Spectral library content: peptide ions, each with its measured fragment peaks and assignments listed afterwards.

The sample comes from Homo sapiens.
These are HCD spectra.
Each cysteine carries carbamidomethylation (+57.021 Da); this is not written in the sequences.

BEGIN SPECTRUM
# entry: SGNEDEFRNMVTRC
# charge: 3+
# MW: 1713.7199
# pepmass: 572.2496
- {101.07, 38%}
- {102.06, 11%} [Imm-E]
- {104.05, 9%} [Imm-M]
- {110.07, 16%}
- {117.07, 31%} [a2]
- {120.08, 30%} [Imm-F]
- {127.05, 8%} [b2-H2O]
- {129.10, 21%}
- {130.09, 11%}
- {131.08, 15%}
- {136.08, 24%}
- {145.06, 40%} [b2]
- {147.11, 25%}
- {159.08, 24%}
- {172.07, 8%} [internal-GN]
- {175.12, 16%}
- {176.10, 9%}
- {186.09, 10%}
- {199.18, 13%}
- {201.12, 10%} [internal-VT]
- {221.13, 10%}
- {226.08, 9%} [internal-NE-H2O]
- {229.12, 8%}
- {244.09, 10%} [internal-NE]
- {251.17, 9%}
- {259.10, 12%} [b3]
- {287.14, 13%}
- {294.18, 28%}
- {336.12, 7%}
- {365.22, 12%}
- {393.25, 13%}
- {436.20, 43%} [y3]
- {462.25, 8%}
- {465.16, 8%}
- {468.73, 17%} [y7(2+)]
- {484.23, 25%}
- {508.28, 14%}
- {517.26, 9%}
- {535.27, 36%} [y4]
- {542.26, 75%} [y8(2+)]
- {548.23, 9%}
- {597.78, 12%} [y9-H2O(2+)]
- {598.28, 16%} [y9-H2O(2+) iso1]
- {606.78, 73%} [y9(2+)]
- {664.30, 100%} [y10(2+)]
- {705.83, 12%}
- {719.81, 33%} [y11-H2O(2+)]
- {728.36, 44%}
- {728.82, 71%} [y11(2+)]
- {733.81, 13%}
- {734.32, 11%}
- {768.82, 11%}
- {777.33, 26%} [y12-NH3(2+)]
- {780.35, 19%} [y6]
- {785.84, 65%} [y12(2+)]
- {805.84, 53%} [y13-NH3(2+)]
- {814.35, 50%} [y13(2+)]
- {819.84, 16%}
- {839.39, 8%}
- {857.41, 46%}
- {917.49, 15%}
- {918.47, 10%}
- {968.43, 13%}
- {1042.48, 13%}
END SPECTRUM
Estimated probability: 99%

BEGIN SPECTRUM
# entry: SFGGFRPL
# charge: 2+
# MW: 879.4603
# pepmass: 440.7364
- {120.08, 17%} [Imm-F]
- {144.08, 2%}
- {162.09, 7%}
- {177.10, 1%} [internal-FG-CO]
- {205.10, 1%} [internal-FG]
- {207.11, 81%} [a2]
- {229.15, 5%} [y2]
- {235.11, 7%} [b2]
- {262.12, 1%} [internal-FGG]
- {287.15, 1%}
- {292.13, 1%} [b3]
- {361.20, 1%} [internal-GFR]
- {385.25, 2%} [y3]
- {390.22, 1%}
- {401.19, 2%}
- {402.21, 1%}
- {418.22, 10%} [internal-GGFR]
- {532.32, 3%} [y4]
- {533.28, 3%}
- {554.83, 1%}
- {589.34, 9%} [y5]
- {646.37, 100%} [y6]
- {793.43, 1%} [y7]
END SPECTRUM
Estimated probability: 99%

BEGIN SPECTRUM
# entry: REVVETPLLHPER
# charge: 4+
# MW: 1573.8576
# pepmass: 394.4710
- {110.07, 19%} [Imm-H]
- {120.08, 8%}
- {129.07, 7%}
- {129.10, 2%}
- {140.07, 3%}
- {144.08, 5%}
- {147.11, 2%}
- {167.08, 5%}
- {171.11, 2%} [internal-TP-CO]
- {175.12, 28%} [y1]
- {179.12, 5%}
- {183.15, 28%} [internal-PL-CO]
- {185.09, 5%}
- {197.13, 4%}
- {199.11, 4%} [internal-TP]
- {201.11, 10%} [y3(2+)]
- {211.14, 25%} [internal-PL]
- {213.09, 5%}
- {215.14, 5%}
- {229.12, 3%} [internal-EV]
- {240.10, 12%}
- {251.15, 8%} [internal-LH]
- {258.11, 3%}
- {269.64, 12%} [y4(2+)]
- {272.17, 29%}
- {273.13, 2%}
- {286.15, 34%} [b2]
- {287.84, 18%} [y7(3+)]
- {292.13, 3%}
- {304.16, 5%} [y2]
- {310.14, 3%}
- {312.19, 4%} [internal-TPL]
- {324.23, 6%} [internal-PLL]
- {325.19, 7%}
- {326.18, 11%} [y5(2+)]
- {344.83, 6%}
- {353.18, 7%}
- {357.22, 42%} [a3]
- {378.68, 6%}
- {382.72, 9%} [y6(2+)]
- {383.22, 9%}
- {384.19, 5%} [y3-NH3]
- {385.22, 100%} [b3]
- {401.21, 77%} [y3]
- {419.24, 24%}
- {431.25, 71%} [y7(2+)]
- {456.29, 25%} [a4]
- {461.29, 5%} [internal-PLLH]
- {472.77, 5%} [y8-H2O(2+)]
- {481.78, 11%} [y8(2+)]
- {484.29, 61%} [b4]
- {490.29, 9%}
- {528.28, 8%}
- {532.32, 26%}
- {537.29, 8%} [y9-H2O(2+)]
- {538.27, 67%} [y4]
- {547.30, 5%}
- {569.34, 3%}
- {585.33, 15%} [a5]
- {596.31, 2%} [b5-NH3]
- {613.33, 52%} [b5]
- {651.36, 54%} [y5]
- {764.44, 17%} [y6]
- {861.49, 16%} [y7]
END SPECTRUM
Estimated probability: 99%